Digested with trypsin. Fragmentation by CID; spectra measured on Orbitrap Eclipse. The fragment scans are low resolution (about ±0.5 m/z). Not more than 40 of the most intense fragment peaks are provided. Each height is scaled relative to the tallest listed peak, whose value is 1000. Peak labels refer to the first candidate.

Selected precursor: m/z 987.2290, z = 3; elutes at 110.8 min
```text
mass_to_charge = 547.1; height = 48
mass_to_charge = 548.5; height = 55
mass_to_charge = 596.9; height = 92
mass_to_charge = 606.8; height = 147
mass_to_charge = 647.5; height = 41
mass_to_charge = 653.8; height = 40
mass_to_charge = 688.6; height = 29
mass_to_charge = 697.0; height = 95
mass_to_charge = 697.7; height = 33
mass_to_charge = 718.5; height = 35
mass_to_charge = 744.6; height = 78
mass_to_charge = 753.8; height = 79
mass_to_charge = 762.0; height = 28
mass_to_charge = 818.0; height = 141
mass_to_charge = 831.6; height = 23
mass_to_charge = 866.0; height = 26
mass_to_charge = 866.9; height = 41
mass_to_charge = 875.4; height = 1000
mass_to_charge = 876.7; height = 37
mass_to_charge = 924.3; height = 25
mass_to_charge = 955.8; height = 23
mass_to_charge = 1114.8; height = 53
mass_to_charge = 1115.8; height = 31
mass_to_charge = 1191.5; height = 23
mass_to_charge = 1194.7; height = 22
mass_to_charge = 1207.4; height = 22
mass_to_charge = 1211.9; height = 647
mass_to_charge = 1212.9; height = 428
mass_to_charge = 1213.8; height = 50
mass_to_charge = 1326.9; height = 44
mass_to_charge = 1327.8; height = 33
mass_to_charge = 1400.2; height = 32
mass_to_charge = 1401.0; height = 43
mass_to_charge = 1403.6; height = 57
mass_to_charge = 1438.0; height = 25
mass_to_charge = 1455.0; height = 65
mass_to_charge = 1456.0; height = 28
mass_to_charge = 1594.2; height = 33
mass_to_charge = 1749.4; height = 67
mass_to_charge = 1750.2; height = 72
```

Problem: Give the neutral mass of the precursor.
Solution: M = (m/z − 1.00728) × 3 = 2958.665 Da.

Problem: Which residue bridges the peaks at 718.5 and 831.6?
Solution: Gap of 113.1 observed, consistent with residue mass 113.1 for leucine or isoleucine (L/I).

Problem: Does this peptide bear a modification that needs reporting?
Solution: Yes; a TMTpro tag on the N-terminus and a TMTpro tag on K1.

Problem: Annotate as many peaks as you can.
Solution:
  548.5 y5
  647.5 y6
  718.5 y7
  831.6 y8
  1114.8 y11
  1211.9 y12
  606.8 y12²⁺
  1326.9 y13
  1455.0 y14
  547.1 b4²⁺
  596.9 b5²⁺
  653.8 b7²⁺
  697.0 b8²⁺
  753.8 b9²⁺
  818.0 b10²⁺
  875.4 b11²⁺
  1115.8 y11 M+1
  1212.9 y12 M+1
  1327.8 y13 M+1
  1456.0 y14 M+1

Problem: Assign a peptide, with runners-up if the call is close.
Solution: [+304.2071]-K[+304.2071]ILEVGGSLQDPPGELAVTANSR (prob. 0.99)

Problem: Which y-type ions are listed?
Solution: y5, y6, y7, y8, y11, y12, y13 and y14.